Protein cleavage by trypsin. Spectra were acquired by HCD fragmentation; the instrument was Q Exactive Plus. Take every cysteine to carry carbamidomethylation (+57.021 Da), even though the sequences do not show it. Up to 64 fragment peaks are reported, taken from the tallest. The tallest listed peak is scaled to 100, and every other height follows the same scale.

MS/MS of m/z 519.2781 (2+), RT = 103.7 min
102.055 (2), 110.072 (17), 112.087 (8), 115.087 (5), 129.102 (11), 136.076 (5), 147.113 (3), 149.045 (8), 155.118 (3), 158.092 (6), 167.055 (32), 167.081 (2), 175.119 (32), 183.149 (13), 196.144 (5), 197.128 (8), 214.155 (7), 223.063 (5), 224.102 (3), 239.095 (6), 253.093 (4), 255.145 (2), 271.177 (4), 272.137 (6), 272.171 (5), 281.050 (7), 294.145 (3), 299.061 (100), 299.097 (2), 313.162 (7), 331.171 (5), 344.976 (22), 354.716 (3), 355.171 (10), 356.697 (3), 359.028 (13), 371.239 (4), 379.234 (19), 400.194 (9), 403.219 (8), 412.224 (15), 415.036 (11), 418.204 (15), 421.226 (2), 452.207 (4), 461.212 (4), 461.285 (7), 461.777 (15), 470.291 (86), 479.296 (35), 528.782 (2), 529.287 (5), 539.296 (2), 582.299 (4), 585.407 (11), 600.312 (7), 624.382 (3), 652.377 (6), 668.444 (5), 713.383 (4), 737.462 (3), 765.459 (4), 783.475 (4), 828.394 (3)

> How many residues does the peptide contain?
Residue count: 8.

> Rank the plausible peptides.
- RDT[+79.9663]ALLLR - firm

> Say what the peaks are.
y1+ 175.119, y5+ 585.407, b2+ 272.137, y1-NH3+ 158.092, y2-NH3+ 271.177, y6-H3PO4+ 668.444, y7-H3PO4+ 783.475, b3-H3PO4+ 355.171, b5-H3PO4+ 539.296, b6-H3PO4+ 652.377, b7-H3PO4+ 765.459, precursor-H3PO4++ 470.291, Imm-R-NH3 112.087

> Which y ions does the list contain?
y1 and y5.

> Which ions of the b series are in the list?
b2.

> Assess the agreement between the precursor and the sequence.
m/z (calc) = 519.2788; error = -1.3 ppm.

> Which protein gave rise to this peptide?
Hormone-sensitive lipase (LIPE, Q05469), residues 811 to 818.